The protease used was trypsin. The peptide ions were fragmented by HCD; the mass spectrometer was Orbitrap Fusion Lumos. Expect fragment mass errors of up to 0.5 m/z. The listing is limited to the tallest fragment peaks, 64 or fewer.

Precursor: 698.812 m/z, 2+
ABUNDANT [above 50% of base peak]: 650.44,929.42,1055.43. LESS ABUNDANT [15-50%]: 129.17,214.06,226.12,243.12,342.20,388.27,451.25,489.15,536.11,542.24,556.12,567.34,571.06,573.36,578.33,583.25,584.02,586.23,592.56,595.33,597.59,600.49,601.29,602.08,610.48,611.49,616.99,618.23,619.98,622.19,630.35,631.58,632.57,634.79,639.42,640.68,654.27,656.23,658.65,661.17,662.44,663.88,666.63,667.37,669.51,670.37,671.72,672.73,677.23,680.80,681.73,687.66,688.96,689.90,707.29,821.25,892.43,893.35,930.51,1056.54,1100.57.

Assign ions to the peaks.
129.17 (y1-H2O) | 214.06 (b2) | 342.20 (b3) | 578.33 (y5) | 592.56 (y10++) | 689.90 (parent-H2O++) | 707.29 (y6) | 821.25 (y7) | 892.43 (y8) | 893.35 (y8 M+1) | 1055.43 (y9) | 1056.54 (y9 M+1)

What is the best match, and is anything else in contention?
VNQYANECAQEK
Confidence: firm
Alternative assignments: -

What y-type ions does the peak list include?
y5, y6, y7, y8, y9 and y10.